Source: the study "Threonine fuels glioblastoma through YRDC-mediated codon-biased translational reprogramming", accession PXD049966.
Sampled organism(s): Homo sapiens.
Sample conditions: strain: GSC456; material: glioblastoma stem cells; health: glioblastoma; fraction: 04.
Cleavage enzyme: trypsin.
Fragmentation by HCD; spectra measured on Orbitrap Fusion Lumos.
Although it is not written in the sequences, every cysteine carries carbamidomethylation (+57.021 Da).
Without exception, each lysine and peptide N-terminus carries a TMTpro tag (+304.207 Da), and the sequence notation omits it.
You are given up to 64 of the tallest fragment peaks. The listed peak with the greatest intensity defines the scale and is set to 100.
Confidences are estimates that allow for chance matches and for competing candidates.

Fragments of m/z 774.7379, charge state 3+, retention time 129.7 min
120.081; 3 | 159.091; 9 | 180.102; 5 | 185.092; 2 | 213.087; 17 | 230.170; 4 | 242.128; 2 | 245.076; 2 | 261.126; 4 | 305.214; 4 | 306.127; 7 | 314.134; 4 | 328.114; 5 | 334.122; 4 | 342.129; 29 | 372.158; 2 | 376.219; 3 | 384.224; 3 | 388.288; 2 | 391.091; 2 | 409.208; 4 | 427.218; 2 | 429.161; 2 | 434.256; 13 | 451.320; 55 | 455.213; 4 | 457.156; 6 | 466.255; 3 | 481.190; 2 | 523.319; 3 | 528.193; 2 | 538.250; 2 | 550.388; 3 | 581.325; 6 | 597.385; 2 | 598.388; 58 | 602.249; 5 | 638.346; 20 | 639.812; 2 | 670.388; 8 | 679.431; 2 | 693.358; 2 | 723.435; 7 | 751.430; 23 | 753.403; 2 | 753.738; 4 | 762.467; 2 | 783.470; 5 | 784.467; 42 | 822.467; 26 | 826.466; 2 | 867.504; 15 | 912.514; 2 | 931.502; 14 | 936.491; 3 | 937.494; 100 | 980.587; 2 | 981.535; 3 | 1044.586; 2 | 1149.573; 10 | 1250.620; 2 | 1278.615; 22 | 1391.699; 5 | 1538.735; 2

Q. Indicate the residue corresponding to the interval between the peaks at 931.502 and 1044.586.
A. They sit 113.084 apart, and that matches leucine or isoleucine (L/I) (residue mass 113.084).

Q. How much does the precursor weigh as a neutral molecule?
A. 2321.192 Da, the result of (m/z minus 1.00728) times 3.

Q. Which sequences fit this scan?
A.
1. EFGIADPDEIM(ox)WFK 99%

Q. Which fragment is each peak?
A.
* 937.494 = b6
* 598.388 = y2
* 451.320 = y1
* 784.467 = y3
* 342.129 = internal PDE
* 822.467 = b5
* 751.430 = b4
* 1278.615 = b9
* 638.346 = b3
* 213.087 = internal DP
* 867.504 = y4-64
* 931.502 = y4
* 434.256 = b1
* 1149.573 = b8
* 159.091 = Imm-W
* 306.127 = internal M(ox)W-28
* 723.435 = a4
* 581.325 = b2
* 457.156 = internal DPDE
* 602.249 = internal PDEIM(ox)
* 328.114 = internal DPD
* 1391.699 = b10
* 305.214 = whole tag
* 455.213 = internal PDEI
* 753.738 = precursor-64^3 13C
* 261.126 = internal IM(ox)
* 334.122 = internal M(ox)W
* 384.224 = y3-17^2
* 120.081 = Imm-F
* 466.255 = y4^2
* 693.358 = y8^2
* 185.092 = internal DP-28
* 1250.620 = a9
* 980.587 = y5-64
* 753.403 = precursor-64^3
* 1538.735 = b11
* 245.076 = internal DE
* 1044.586 = y5
* 481.190 = internal M(ox)WF

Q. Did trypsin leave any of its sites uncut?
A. Count: 0.

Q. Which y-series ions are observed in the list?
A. y1, y2, y3, y4, y5 and y8.

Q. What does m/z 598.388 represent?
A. mz=598.388; ion=y2; description=the last 2 residues (FK), charge 1+